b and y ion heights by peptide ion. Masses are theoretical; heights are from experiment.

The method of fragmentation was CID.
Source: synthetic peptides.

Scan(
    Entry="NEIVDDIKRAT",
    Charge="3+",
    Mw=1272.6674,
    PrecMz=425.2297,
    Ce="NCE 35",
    moz=[515.7982, 459.2562, 294.6950, 244.0928, 409.7220, 357.1768, 580.3195, 352.2085, 686.2991, 571.2722, 456.2453, 577.8118, 347.2037, 475.2987, 588.3828, 238.1530, 818.4366, 542.2933, 799.3832, 917.5051, 703.4097, 174.1055, 120.0655],
    int=[100, 34, 17, 10, 7, 5, 4, 3, 2, 2, 1, 1, 1, 1, 1, 1, 1, 1, 1, 1, 1, 1, 1],
    assignment=["y9^2", "y8^2", "y5^2", "b2", "y7^2", "b3", "y10^2", "y6^2", "b6", "b5", "b4", "b10^2", "y3", "y4", "y5", "y4^2", "y7", "b9^2", "b7", "y8", "y6", "y3^2", "y1"]
)

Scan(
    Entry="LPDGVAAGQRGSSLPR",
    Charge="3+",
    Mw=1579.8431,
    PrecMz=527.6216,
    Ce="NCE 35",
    moz=[685.8604, 550.3020, 734.3868, 628.3469, 514.7834, 479.2649, 599.8362, 482.2609, 383.1925, 472.2878, 326.1711, 175.1190, 450.7541, 511.7725, 211.1441, 616.3413, 553.2980, 272.1717, 385.2558, 624.3351, 655.3466, 681.3566, 555.2885, 598.8046, 703.8730, 559.3198, 280.1635, 957.5225, 809.4152, 772.4424, 1028.5596, 1196.6018, 900.5010, 193.1315],
    int=[100, 92, 75, 61, 31, 23, 13, 10, 8, 7, 7, 6, 6, 6, 6, 6, 4, 3, 3, 3, 3, 2, 2, 2, 2, 2, 1, 1, 1, 1, 1, 1, 1, 1],
    assignment=["y14^2", "y11^2", "y15^2", "y13^2", "y10^2", "y9^2", "y12^2", "b5", "b4", "y4", "b3", "y1", "y8^2", "b11^2", "b2", "y6", "b6", "y2", "y3", "b7", "b14^2", "b8", "b12^2", "b13^2", "b15^2", "y5", "y5^2", "y9", "b9", "y7", "y10", "b13", "y8", "y3^2"]
)

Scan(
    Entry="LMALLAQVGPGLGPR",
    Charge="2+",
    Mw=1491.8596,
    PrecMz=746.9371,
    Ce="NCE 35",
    moz=[653.3729, 596.3515, 840.5012, 897.5226, 951.5370, 1164.6809, 880.4999, 329.1932, 613.3742, 752.4413, 1064.6211, 542.3371, 429.2530, 1221.7024, 442.2773, 624.8748, 589.3562, 1051.5969, 316.1689, 272.1717, 690.3950, 1177.7052, 245.1318, 1248.7423, 499.2987, 1318.7551, 994.5754, 741.4327, 327.1901, 476.2722, 1379.7827],
    int=[100, 61, 59, 39, 27, 26, 23, 20, 13, 12, 9, 9, 6, 5, 4, 4, 3, 3, 3, 2, 2, 1, 1, 1, 1, 1, 1, 1, 1, 1, 1],
    assignment=["y7", "y6", "b8", "b9", "y10", "b12", "y9", "y3", "b6", "y8", "y11", "b5", "b4", "b13", "y4", "y13^2", "y12^2", "b11", "b3", "y2", "y14^2", "y12", "b2", "y13", "y5", "b14", "b10", "b7", "y7^2", "y10^2", "y14"]
)

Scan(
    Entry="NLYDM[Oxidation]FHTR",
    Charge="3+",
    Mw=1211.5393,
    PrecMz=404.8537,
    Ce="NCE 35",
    moz=[493.2134, 228.1343, 411.6818, 549.7555, 354.1683, 391.1976, 413.2256, 280.6506, 276.1666, 560.2939, 175.1190, 506.2245, 207.1164, 469.1973, 707.3293, 653.2599, 822.3563],
    int=[100, 9, 6, 4, 2, 1, 1, 1, 1, 1, 1, 1, 1, 1, 1, 1, 1],
    assignment=["y7^2", "b2", "y6^2", "y8^2", "y5^2", "b3", "y3", "y4^2", "y2", "y4", "y1", "b4", "y3^2", "b7^2", "y5", "b5", "y6"]
)

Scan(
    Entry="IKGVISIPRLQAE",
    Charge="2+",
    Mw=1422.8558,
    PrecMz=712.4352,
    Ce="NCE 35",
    moz=[913.5101, 1026.5942, 1182.6841, 655.8932, 826.4781, 511.3603, 638.9086, 398.2762, 603.3901, 598.3923, 1125.6626, 563.3350, 242.1863, 616.3413, 964.6302, 1077.7142, 808.5291, 299.2078, 539.3608, 357.2007, 460.2402, 1205.7728, 457.2587, 347.1561, 482.8188, 1276.8099, 219.0975, 413.7427, 356.2418, 591.8457, 1310.7791],
    int=[100, 92, 75, 35, 27, 24, 22, 17, 16, 14, 9, 8, 7, 5, 4, 4, 3, 2, 2, 2, 2, 1, 1, 1, 1, 1, 1, 1, 1, 1, 1],
    assignment=["y8", "y9", "y11", "y12^2", "y7", "b5", "b12^2", "b4", "b11^2", "b6", "y10", "y10^2", "b2", "y5", "b9", "b10", "b8", "b3", "b10^2", "y6^2", "y4", "b11", "y8^2", "y3", "b9^2", "b12", "y2", "y7^2", "b7^2", "y11^2", "y12"]
)

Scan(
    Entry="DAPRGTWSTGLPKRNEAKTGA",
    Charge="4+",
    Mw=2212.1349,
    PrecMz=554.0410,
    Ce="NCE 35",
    moz=[536.2989, 621.3517, 671.8755, 715.3915, 477.2634, 689.6959, 448.2528, 684.3569, 708.7030, 598.2944, 497.2467, 784.3737, 357.8683, 414.5702, 592.8409, 515.2410, 871.4057, 487.7725, 1029.4749, 436.2065, 187.0713, 546.6218, 690.3417, 299.6508, 447.2562, 486.7303, 808.4312, 644.0133, 591.9796, 376.2191, 440.2252, 392.6905, 395.5630, 423.7250, 571.7831, 613.3150, 456.5737, 620.3094, 762.4075, 972.4534, 576.2988, 819.4290, 248.1241, 1071.5906, 589.6359, 1142.5588, 919.4688, 846.4428, 887.4658, 325.5174, 249.1270, 883.9503, 284.1241, 974.5378, 1014.0427, 224.1317, 983.5163, 965.5163, 1062.5509, 1241.6960, 1034.0402],
    int=[100, 48, 39, 37, 22, 19, 19, 14, 11, 11, 11, 11, 9, 7, 6, 5, 5, 5, 5, 5, 4, 4, 4, 4, 4, 3, 3, 3, 3, 3, 3, 2, 2, 2, 2, 2, 1, 1, 1, 1, 1, 1, 1, 1, 1, 1, 1, 1, 1, 1, 1, 1, 1, 1, 1, 1, 1, 1, 1, 1, 1],
    assignment=["y10^2", "y12^2", "y13^2", "y14^2", "y14^3", "b19^3", "y13^3", "b13^2", "b20^3", "b6", "b5", "b7", "y10^3", "y12^3", "y11^2", "b10^2", "b8", "y9^2", "b10", "b8^2", "b2", "b15^3", "y7", "b6^2", "y5", "b9^2", "y15^2", "y18^3", "y17^3", "y4", "b4", "b7^2", "y11^3", "y8^2", "b11^2", "b17^3", "b13^3", "b12^2", "b14^2", "b9", "y6", "b15^2", "y3", "y10", "b16^3", "b11", "b17^2", "y8", "y17^2", "y9^3", "b5^2", "b16^2", "b3", "y9", "y19^2", "y5^2", "b18^2", "y18^2", "b20^2", "y12", "b19^2"]
)